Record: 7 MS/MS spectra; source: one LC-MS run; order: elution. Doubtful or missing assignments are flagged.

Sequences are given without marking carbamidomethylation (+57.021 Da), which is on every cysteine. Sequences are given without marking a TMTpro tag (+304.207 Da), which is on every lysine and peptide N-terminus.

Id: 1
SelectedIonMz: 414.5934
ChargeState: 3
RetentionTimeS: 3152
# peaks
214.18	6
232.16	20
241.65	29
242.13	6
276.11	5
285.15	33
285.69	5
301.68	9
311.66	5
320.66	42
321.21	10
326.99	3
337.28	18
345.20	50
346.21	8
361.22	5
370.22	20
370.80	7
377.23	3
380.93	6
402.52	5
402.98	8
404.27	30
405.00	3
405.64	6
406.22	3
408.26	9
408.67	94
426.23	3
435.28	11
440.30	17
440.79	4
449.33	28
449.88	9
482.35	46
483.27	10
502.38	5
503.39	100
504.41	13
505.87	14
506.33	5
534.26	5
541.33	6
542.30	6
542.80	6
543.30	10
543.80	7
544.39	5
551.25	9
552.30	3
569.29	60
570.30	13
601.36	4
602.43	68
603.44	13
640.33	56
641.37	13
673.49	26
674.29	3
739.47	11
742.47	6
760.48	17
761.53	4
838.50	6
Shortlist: {"VVVASHLGR": 0.99}
Modifications: only the fixed ones | Theoretical neutral mass: 1240.7576 Da | Intensity explained: 82% | Protein: Phosphoglycerate kinase (pgk, A0ABY3WSF7)
Annotation:
  503.39 b2
  408.67 p-H2O^3
  602.43 b3
  569.29 y5
  640.33 y6
  345.20 y3
  482.35 y4
  320.66 y6^2
  285.15 y5^2
  404.27 b1
  241.65 y4^2
  449.33 b6^2
  673.49 b4
  232.16 y2
  370.22 y7^2
  337.28 b4^2
  440.30 b6-H2O^2
  760.48 b5
  505.87 b7^2
  603.44 b3 iso1
  570.30 y5 iso1
  504.41 b2 iso1
  641.37 y6 iso1
  739.47 y7
  483.27 y4 iso1
  301.68 b3^2
  380.93 b5^2
  838.50 y8
  742.47 b5-H2O
  761.53 b5 iso1
  674.29 b4 iso1

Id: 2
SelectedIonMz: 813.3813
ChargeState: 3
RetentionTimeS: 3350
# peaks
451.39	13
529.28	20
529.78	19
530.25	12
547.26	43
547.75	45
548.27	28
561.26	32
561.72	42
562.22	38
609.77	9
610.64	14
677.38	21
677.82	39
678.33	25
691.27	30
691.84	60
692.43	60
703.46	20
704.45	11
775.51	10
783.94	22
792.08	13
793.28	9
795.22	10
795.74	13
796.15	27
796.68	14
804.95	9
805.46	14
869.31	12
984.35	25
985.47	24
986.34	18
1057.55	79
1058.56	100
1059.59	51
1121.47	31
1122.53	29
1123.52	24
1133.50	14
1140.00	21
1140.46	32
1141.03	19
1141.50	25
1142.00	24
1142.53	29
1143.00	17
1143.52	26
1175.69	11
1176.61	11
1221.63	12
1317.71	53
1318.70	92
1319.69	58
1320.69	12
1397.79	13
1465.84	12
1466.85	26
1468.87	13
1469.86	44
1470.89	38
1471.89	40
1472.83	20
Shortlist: {"SNTCCGHPYPGEAPFAAAAR": 0.60}
Annotation:
  1057.55 y11
  1317.71 y13
  561.72 b7^2
  1121.47 b7
  691.27 b9^2
  984.35 b6
  703.46 y7
  529.28 y11^2
  704.45 y7 iso1
  609.77 b8^2

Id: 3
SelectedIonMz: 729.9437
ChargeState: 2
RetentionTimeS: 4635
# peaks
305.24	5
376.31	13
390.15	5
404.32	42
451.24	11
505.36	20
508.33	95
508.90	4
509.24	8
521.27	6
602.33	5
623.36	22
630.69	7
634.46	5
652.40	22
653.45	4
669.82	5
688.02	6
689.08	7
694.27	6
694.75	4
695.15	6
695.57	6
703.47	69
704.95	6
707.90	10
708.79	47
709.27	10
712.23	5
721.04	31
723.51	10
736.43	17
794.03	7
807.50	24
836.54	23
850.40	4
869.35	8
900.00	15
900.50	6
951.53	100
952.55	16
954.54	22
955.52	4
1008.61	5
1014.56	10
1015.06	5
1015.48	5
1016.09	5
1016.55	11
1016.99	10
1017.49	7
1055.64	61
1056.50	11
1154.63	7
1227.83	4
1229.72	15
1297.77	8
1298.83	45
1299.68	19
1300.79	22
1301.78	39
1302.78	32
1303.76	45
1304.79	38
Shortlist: {"VTFALDGK": 0.99}
Modifications: only the fixed ones | Theoretical neutral mass: 1457.8739 Da | Intensity explained: 48%
Annotation:
  951.53 b6
  508.33 y2
  1055.64 y7
  404.32 b1
  721.04 p-H2O^2
  807.50 y5
  836.54 b5
  652.40 b3
  954.54 y6
  623.36 y3
  505.36 b2
  736.43 y4
  952.55 b6 iso1
  376.31 a1
  451.24 y1
  1056.50 y7 iso1
  723.51 b4
  634.46 b3-H2O
  1008.61 b7
  653.45 b3 iso1
  955.52 y6 iso1

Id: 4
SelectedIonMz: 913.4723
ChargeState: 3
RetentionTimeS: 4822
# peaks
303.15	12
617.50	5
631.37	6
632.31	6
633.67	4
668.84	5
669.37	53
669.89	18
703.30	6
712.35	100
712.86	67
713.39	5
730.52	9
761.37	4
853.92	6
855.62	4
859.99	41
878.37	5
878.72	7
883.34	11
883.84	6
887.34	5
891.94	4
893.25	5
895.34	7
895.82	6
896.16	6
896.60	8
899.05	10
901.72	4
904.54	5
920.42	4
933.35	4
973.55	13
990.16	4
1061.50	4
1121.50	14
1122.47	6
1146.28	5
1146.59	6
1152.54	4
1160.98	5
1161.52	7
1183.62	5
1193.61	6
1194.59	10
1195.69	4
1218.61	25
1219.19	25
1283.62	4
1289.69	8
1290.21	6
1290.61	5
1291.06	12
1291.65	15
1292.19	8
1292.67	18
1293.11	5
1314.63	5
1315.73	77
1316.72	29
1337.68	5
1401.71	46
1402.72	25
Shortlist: {"LQAIGADQVDPGTNVATPVFDGAR and a sodium ion in place of a proton (+21.982 Da), position not fixed by the fragments": 0.40}
Annotation:
  712.35 b4-H2O
  669.37 b10^2
  1401.71 y14
  1402.72 y14 iso1
  1218.61 b21^2
  973.55 b7
  303.15 y3
  883.34 y17^2
  730.52 b4
  853.92 b14^2
  1146.59 y11
  1183.62 b9-NH3
  617.50 b3
  1337.68 b10
  761.37 y7
  1061.50 y21^2
  933.35 y9

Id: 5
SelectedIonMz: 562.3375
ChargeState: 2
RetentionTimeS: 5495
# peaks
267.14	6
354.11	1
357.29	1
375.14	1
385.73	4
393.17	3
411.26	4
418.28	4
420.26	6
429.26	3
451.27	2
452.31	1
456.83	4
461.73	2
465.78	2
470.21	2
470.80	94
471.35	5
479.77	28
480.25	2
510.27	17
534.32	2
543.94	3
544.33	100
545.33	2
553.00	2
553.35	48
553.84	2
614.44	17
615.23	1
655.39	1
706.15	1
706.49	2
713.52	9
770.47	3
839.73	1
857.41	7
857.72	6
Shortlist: {"LPVVGSTF": 0.99}
Modifications: only the fixed ones | Theoretical neutral mass: 1122.6610 Da | Intensity explained: 30% | Protein: Glutathione hydrolase proenzyme (KY5_6696, A0A291QJS0)
Annotation:
  553.35 p-H2O^2
  614.44 b3
  510.27 y5
  713.52 b4
  857.41 b6
  267.14 y2
  418.28 b1
  411.26 y4
  393.17 y4-H2O
  770.47 b5
  706.49 y7

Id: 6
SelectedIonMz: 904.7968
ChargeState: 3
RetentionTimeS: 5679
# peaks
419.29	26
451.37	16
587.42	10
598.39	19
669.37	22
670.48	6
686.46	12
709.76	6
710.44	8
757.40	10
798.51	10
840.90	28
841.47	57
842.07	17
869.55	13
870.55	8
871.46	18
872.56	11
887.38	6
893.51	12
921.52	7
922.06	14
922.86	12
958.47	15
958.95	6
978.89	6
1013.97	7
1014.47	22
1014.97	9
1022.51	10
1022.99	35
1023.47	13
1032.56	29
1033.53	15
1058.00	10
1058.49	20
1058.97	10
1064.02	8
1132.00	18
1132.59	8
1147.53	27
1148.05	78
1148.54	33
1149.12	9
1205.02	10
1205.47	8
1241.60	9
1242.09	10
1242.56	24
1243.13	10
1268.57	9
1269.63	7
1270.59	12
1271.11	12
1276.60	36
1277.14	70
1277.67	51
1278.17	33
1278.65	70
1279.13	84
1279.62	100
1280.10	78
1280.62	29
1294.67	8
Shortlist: {"NPAVANPLGEEFDYAEAFK with a sodium ion in place of a proton (+21.982 Da) (unlocalised)": 0.90}
Protein: Catalase-peroxidase (katG, A0A291Q0V3)
Annotation:
  1148.05 y18^2
  1277.67 y8-NH3
  1276.60 y8-H2O
  1032.56 y6
  840.90 b13^2
  419.29 b1
  669.37 y3 or b4-NH3
  1014.47 y15^2 or y6-H2O
  1058.49 b17^2
  598.39 y2
  871.46 b6
  1132.00 b18^2
  451.37 y1
  1033.53 y6 iso1
  869.55 y5
  686.46 b4
  872.56 b6 iso1
  757.40 b5
  587.42 b3
  798.51 y4
  1022.51 b16^2
  870.55 y5 iso1
  1294.67 y8
  921.52 y13^2
  709.76 b11^2
  978.89 y14^2

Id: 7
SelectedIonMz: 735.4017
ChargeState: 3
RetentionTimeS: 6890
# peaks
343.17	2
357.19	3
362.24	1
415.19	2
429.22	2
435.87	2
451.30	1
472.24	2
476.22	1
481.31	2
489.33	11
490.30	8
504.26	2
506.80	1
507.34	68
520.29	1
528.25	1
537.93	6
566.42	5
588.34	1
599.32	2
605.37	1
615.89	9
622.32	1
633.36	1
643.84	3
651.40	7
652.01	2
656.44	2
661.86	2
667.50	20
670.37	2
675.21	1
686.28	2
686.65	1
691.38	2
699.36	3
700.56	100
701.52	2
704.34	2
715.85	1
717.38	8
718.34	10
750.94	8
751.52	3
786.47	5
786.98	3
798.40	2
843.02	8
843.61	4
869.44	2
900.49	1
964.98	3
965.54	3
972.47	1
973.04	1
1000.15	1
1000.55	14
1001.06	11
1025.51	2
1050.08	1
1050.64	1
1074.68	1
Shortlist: {"LGIAACAIGVAQAALDEAVS": 0.90}
Modifications: only the fixed ones | Theoretical neutral mass: 2203.1843 Da | Intensity explained: 14% | Protein: Butyryl-CoA dehydrogenase (KY5_1171c, A0A291Q396)
Annotation:
  1000.55 b18^2
  615.89 b10^2
  843.02 b15^2
  750.94 b13^2
  651.40 b11^2
  786.47 b14^2
  964.98 b17^2

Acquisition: Source organism: Streptomyces formicae. Experimental condition: material: whole-cell biomass; medium: SFM agar; time: 5 days growth. Digestion of the proteins employed trypsin. Acquisition: CID on Orbitrap Eclipse. The fragment scans are low resolution (about ±0.5 m/z).